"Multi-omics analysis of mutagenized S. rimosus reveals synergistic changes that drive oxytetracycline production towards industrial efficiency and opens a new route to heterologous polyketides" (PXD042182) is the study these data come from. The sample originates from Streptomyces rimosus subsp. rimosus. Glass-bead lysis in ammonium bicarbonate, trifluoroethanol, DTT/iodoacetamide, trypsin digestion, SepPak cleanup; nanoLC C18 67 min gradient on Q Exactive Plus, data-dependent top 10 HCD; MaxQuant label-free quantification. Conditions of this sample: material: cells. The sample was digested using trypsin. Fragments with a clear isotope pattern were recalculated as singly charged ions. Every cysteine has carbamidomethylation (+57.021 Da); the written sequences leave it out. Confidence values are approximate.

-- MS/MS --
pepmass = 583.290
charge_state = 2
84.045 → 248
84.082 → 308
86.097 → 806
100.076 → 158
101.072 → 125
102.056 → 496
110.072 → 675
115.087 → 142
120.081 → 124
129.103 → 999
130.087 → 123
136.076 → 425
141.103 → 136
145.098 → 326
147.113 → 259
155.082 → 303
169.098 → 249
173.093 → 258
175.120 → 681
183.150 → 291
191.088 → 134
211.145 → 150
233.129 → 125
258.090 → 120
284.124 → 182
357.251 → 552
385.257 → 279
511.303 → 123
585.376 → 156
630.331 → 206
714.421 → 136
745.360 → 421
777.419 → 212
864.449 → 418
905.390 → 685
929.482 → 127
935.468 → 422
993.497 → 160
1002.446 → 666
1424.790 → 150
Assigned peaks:
147.11 y1
357.25 y3
777.42 y7
864.45 y8
993.50 y9
173.09 b2
129.10 y1-H2O
130.09 y1-NH3
155.08 b2-H2O
284.12 b3-H2O
145.10 a2
84.05 imm. E-H2O
84.08 imm. K-NH3
86.10 imm. L/I
102.06 imm. E
120.08 imm. F
Putative peptide: ATESGSFEPIK
Conf.: very high
Mods: none | Explained intensity: 46% | Bonds covered: 5 of 10 | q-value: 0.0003 | Organism: Streptomyces rimosus | Neutral mass: 1164.565 Da | Stretches of unproven order: A1-T2, G5-E8, P9-I10